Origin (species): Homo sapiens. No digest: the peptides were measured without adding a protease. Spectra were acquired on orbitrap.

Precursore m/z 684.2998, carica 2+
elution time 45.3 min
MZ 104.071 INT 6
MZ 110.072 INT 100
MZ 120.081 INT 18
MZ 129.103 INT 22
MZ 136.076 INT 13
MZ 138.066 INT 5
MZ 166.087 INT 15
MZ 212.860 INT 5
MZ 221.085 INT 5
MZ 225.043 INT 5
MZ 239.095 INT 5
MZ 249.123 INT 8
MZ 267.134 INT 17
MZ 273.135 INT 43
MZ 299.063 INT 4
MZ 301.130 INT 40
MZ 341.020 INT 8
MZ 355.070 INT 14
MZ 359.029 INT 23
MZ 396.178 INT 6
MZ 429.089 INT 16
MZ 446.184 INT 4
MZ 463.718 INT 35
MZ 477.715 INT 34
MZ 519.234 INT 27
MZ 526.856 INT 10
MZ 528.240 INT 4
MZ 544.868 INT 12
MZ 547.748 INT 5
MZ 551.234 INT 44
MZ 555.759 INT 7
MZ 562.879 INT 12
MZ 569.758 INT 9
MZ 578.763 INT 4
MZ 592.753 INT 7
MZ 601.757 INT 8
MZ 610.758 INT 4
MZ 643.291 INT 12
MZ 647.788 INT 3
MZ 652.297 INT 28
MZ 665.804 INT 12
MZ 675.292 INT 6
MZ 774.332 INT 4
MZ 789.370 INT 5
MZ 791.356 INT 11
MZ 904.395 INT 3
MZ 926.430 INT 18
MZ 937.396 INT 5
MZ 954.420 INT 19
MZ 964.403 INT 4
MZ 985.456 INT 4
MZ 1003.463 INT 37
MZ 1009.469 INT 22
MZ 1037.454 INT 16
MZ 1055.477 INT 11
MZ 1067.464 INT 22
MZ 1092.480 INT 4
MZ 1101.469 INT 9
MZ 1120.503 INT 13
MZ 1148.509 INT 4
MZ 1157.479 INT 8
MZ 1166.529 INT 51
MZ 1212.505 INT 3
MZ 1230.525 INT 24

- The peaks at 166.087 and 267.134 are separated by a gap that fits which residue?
  A residue mass of 101.048, that of threonine (T), matches the observed gap of 101.047.

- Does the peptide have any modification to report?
  Yes, this peptide carries oxidation on M8.

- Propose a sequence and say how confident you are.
  HYYRGNYM[Oxidation]TF [99%]

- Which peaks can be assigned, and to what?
  Imm-H 110.072; Imm-F 120.081; Imm-Y 136.076; y_1 166.087; y_2-H2O 249.123; y_2 267.134; a_2 273.135; b_2 301.130; b_3-H2O 446.184; b_7++ 477.715; b_8++ 551.234; b_9-H2O++ 592.753; b_9++ 601.757; p-CH4SO++ 652.297; p-H2O++ 675.292; b_6-NH3 774.332; b_6 791.356; y_7 904.395; a_7 926.430; b_7-NH3 937.396; b_7 954.420; y_8-CH4SO 1003.463; b_8-CH4SO 1037.454; y_8 1067.464; b_8 1101.469; y_9-CH4SO 1166.529; y_9-H2O 1212.505; y_9 1230.525

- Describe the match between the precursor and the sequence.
  m/z calculated: 684.2955. Resulting error: +6.3 ppm.